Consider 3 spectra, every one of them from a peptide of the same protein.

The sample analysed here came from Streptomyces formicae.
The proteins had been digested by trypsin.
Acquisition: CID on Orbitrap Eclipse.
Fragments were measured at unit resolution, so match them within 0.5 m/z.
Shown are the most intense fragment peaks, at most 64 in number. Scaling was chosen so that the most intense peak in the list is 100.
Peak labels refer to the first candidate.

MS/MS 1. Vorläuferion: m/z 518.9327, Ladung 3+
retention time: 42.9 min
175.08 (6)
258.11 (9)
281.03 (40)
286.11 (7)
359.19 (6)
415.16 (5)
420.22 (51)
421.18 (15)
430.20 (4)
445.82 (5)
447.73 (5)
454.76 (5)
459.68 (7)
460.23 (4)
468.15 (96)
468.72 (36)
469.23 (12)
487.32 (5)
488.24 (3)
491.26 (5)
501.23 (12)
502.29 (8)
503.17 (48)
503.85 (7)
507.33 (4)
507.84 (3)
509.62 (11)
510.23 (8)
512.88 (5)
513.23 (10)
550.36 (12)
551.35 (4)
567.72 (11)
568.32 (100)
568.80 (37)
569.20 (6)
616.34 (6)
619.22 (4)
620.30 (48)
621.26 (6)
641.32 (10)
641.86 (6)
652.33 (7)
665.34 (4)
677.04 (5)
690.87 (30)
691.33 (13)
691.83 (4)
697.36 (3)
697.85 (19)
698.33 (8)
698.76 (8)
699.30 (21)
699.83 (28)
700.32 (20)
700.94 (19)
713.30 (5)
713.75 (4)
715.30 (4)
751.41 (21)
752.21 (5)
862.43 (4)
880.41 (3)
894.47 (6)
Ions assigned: 175.08 -> y1 +R | 550.36 -> y4 +EFV | 665.34 -> y5 +D | 468.15 -> y7²⁺ +NR | 420.22 -> b1 +(tmtpro)-D | 491.26 -> b2 +A | 620.30 -> b3 +E | 445.82 -> b5²⁺ +NR | 503.17 -> b6²⁺ +D | 567.72 -> b7²⁺ +E | 641.32 -> b8²⁺ +F | 690.87 -> b9²⁺ +V | 513.23 -> p-H2O³⁺ | 551.35 -> y4 iso1 | 621.26 -> b3 iso1
Plausible peptides:
* (tmtpro)-DAENRDEFVR | confident

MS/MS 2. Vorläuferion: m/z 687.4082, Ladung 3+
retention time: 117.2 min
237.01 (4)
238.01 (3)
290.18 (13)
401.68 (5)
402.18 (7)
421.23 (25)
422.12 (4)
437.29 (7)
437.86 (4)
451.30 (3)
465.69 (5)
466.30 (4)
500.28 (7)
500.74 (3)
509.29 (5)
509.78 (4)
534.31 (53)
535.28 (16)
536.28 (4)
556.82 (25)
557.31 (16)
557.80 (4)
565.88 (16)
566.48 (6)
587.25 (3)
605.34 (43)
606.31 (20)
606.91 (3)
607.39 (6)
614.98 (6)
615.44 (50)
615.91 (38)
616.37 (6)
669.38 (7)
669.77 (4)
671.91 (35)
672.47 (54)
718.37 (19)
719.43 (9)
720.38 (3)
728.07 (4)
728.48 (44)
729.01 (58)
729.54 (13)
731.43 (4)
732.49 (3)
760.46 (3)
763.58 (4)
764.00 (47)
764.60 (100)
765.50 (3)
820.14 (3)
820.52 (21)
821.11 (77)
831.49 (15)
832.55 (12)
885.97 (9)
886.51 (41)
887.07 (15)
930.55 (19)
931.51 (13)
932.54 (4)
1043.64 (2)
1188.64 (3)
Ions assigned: 290.18 -> y2 +DR | 421.23 -> y3 +M | 534.31 -> y4 +I | 605.34 -> y5 +A | 718.37 -> y6 +L | 831.49 -> y7 +L | 1043.64 -> y9 +LV | 731.43 -> b4 | 509.29 -> b8²⁺ | 615.44 -> b10²⁺ +LV | 671.91 -> b11²⁺ +L | 728.48 -> b12²⁺ +L | 764.00 -> b13²⁺ +A | 886.51 -> b15²⁺ +IM | 587.25 -> y5-H2O | 500.28 -> b8-H2O²⁺ | 556.82 -> b9-H2O²⁺ or y10-H2O²⁺ | 565.88 -> y10²⁺ or b9²⁺ | 930.55 -> y8 or b7 | 422.12 -> y3 iso1 | 535.28 -> y4 iso1 | 606.31 -> y5 iso1 | 719.43 -> y6 iso1
Plausible peptides:
* (tmtpro)-VDVIAAGSLVLLAIMDR | confident

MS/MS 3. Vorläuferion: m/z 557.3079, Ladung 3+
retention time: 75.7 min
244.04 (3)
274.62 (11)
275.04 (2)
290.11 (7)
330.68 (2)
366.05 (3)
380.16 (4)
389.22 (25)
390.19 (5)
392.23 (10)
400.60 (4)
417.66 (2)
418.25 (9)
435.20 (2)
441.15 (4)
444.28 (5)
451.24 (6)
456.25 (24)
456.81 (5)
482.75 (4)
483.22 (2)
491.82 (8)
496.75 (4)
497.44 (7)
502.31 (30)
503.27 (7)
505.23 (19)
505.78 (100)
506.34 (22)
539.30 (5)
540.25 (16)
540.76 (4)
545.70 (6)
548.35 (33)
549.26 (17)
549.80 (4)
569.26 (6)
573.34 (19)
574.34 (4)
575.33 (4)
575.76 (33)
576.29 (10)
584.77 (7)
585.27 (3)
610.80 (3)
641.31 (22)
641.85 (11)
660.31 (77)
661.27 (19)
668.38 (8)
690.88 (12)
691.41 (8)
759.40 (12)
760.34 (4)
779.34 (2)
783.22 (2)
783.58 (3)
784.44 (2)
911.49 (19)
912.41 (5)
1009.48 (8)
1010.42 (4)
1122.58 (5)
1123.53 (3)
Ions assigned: 290.11 -> y2 +DR | 389.22 -> y3 +V | 502.31 -> y4 +I | 573.34 -> y5 +A | 660.31 -> y6 +S | 330.68 -> y6²⁺ | 759.40 -> y7 +V | 380.16 -> y7²⁺ | 444.28 -> y8²⁺ +Q | 418.25 -> b1 +(tmtpro)-I | 505.23 -> b2 +S | 668.38 -> b3 +Y | 392.23 -> b4²⁺ +D | 911.49 -> b5 +Q | 456.25 -> b5²⁺ | 505.78 -> b6²⁺ +V | 584.77 -> b8²⁺ +SA | 641.31 -> b9²⁺ +I | 690.88 -> b10²⁺ +V | 496.75 -> b6-H2O²⁺ | 540.25 -> b7-H2O²⁺ | 575.76 -> b8-H2O²⁺ | 390.19 -> y3 iso1 | 503.27 -> y4 iso1 | 661.27 -> y6 iso1 | 760.34 -> y7 iso1 | 912.41 -> b5 iso1
Plausible peptides:
* (tmtpro)-ISYDQVSAIVDR | confident

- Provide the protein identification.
  Exopolyphosphatase (KY5_3290c, A0A291Q9R7).

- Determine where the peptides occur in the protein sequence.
  DAENRDEFVR (87-96), ISYDQVSAIVDR (244-255), VDVIAAGSLVLLAIMDR (275-291).

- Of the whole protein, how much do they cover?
  A total of 39 of 329 residues (12%).